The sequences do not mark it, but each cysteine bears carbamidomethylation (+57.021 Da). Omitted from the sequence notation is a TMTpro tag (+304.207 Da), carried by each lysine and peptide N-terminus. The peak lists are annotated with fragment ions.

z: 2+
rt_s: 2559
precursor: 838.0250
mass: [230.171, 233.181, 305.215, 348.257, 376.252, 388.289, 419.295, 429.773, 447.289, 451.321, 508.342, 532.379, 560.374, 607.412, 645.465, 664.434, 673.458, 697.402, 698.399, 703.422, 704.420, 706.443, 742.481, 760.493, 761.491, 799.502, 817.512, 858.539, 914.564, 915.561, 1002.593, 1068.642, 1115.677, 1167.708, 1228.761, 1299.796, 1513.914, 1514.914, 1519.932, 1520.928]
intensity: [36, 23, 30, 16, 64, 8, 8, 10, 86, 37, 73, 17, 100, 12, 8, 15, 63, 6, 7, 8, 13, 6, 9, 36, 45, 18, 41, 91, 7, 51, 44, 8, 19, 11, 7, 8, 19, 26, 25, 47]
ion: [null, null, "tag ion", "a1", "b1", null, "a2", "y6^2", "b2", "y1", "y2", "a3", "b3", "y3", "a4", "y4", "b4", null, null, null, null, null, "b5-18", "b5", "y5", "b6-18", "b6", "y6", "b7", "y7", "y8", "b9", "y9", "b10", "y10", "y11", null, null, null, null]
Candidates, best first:
1) AALLSGPPGVGK, probability 99%
Mods: only the fixed ones
Calculated monoisotopic mass: 1674.0325 Da
Matched intensity: 81%
Protein: Replication factor C subunit 1 (RFC1, P35251)
Position in protein: 646-657
Species: Homo sapiens
Order not fixed by the main ion series: none

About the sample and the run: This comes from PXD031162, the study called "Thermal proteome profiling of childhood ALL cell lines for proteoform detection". Taxonomy: Homo sapiens. Experimental condition: material: cells; health: childhood B cell precursor acute lymphoblastic leukemia; extract: soluble protein after heat treatment; fraction: 56. The digestion used trypsin. Acquisition: HCD on Q Exactive HF.